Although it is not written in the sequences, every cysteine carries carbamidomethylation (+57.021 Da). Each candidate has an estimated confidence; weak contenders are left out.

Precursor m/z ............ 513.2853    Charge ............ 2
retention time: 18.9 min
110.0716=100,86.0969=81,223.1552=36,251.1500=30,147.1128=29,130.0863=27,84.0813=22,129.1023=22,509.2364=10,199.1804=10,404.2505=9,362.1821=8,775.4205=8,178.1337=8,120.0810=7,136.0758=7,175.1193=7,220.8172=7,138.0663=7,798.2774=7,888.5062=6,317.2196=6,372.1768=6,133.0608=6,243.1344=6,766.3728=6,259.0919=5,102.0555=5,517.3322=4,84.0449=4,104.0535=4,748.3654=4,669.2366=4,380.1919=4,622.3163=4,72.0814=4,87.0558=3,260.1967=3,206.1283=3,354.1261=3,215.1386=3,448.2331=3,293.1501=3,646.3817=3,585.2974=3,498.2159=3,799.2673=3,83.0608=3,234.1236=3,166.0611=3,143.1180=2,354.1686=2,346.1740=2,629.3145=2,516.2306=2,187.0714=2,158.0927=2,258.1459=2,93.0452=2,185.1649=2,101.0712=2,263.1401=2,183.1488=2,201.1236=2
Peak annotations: 147.1128 (y1 +K) | 260.1967 (y2 +I) | 317.2196 (y3 +G) | 404.2505 (y4 +S) | 517.3322 (y5 +L) | 646.3817 (y6 +E) | 775.4205 (y7 +E) | 888.5062 (y8 +L) | 251.1500 (b2 +HL) | 380.1919 (b3 +E) | 509.2364 (b4 +E) | 622.3163 (b5 +L) | 766.3728 (b7 +SG) | 129.1023 (y1-18) | 130.0863 (y1-17) | 362.1821 (b3-18) | 346.1740 (b6-18^2+) | 748.3654 (b7-18) | 223.1552 (a2) | 201.1236 (int(LS)) | 215.1386 (int(LE-28)) | 243.1344 (int(LE)) | 258.1459 (int(LSG)) | 259.0919 (int(EE)) | 354.1686 (int(LEE-18)) | 372.1768 (int(LEE)) | 84.0449 (imm E-18) | 84.0813 (imm K-17) | 86.0969 (imm L/I) | 102.0555 (imm E) | 110.0716 (imm H)
Assignment: HLEELSGIK [high]
Theoretical neutral mass: 1024.5553 Da
Mass error: +0.7 ppm
Explained intensity: 78%
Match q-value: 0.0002
Source protein: isoleucine--tRNA ligase (PF3D7_1332900, Q8IDZ9)
Organism: Plasmodium falciparum

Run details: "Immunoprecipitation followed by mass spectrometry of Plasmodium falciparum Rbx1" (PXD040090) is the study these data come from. In terms of species, the sample is from Plasmodium falciparum 3D7. Experimental condition: genotype: episomal PfRbx1-myc expression; treatment: Myc-Trap immunoprecipitation; extract: anti-Myc immunoprecipitate eluate. Enzyme used for proteolysis: trypsin. Instrument used: Q Exactive HF. Fragmentation used: HCD.